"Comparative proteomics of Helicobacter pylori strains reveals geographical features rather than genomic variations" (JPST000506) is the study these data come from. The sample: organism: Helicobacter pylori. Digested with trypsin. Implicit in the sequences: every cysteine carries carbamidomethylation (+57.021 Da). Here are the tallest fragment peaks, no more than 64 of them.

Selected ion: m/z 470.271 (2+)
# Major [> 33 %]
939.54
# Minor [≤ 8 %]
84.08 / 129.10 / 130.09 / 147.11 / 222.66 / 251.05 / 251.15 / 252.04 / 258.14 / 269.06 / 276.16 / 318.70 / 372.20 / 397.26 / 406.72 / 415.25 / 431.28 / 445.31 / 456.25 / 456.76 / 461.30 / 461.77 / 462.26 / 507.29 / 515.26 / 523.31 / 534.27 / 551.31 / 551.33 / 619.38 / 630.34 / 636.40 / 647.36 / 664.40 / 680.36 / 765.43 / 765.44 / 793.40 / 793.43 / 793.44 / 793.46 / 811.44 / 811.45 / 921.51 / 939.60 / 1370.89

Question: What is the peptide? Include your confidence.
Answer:
- KREHLEK | 95%

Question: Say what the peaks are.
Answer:
147.11: y1 +K
276.16: y2 +E
811.44: y6
551.31: b4
664.40: b5 +L
793.43: b6 +E
129.10: y1-H2O
130.09: y1-NH3
258.14: y2-H2O
534.27: b4-NH3
647.36: b5-NH3
523.31: a4
636.40: a5
765.44: a6
461.77: precursor-NH3 2+
939.54: precursor